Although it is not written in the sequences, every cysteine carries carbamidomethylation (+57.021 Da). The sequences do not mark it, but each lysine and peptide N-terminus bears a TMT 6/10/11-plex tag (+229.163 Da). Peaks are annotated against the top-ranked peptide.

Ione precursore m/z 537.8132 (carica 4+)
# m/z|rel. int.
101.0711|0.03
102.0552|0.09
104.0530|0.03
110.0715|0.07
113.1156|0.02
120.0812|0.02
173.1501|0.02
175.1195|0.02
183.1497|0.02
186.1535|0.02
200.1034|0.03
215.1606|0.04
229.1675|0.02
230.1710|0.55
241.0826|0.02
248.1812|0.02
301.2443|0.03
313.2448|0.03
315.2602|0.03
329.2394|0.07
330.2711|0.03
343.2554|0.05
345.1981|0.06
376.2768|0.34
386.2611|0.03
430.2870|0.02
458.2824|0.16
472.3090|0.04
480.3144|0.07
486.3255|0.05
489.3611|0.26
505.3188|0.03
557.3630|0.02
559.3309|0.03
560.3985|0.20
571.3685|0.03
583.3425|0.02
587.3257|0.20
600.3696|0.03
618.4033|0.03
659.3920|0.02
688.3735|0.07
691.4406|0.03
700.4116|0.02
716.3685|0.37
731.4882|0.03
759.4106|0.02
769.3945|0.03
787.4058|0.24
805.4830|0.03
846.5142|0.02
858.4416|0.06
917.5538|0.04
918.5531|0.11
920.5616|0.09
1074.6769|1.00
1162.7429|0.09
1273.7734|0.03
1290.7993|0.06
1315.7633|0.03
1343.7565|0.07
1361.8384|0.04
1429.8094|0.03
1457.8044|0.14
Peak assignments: y1 376.28; y2 489.36; y3 560.40; y4 691.44; y5 805.48; y6 1162.74; y7 1290.80; y8 1361.84; b1 329.24; b2 458.28; b3 587.33; b4 716.37; b5 787.41; b6 858.44; b8 1343.76; b9 1457.80; y7-NH3 1273.77; b5-H2O 769.39; a1 301.24; a2 430.29; a3 559.33; a4 688.37; a5 759.41; a8 1315.76; a9 1429.81; internal AQ 200.10; internal KN 472.31; internal QK 486.33; internal AQK 557.36; internal QKN 600.37; imm. Q 101.07; imm. E 102.06; imm. M 104.05; cleaved tag 230.17
ID: VEEEAAQKNMALK
Posterior probability: 99%
Chemical formula: C85[13C]12H165N20[15N]3O28S | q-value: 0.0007

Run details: Species: Homo sapiens. The sample: strain: iPSC line with NKX2-1 GFP and SFTPC tdTomato reporters; material: iPSC-derived alveolar epithelial type 2 cells; genotype: doxycycline-inducible KRAS G12D in AAVS1; extract: whole proteome; tmt mix: doxycycline vs vehicle. Proteins were cut into peptides with trypsin. Mass spectrometer used: Q Exactive HF-X. Fragment peaks have been charge-reduced to 1+ wherever their charge could be determined.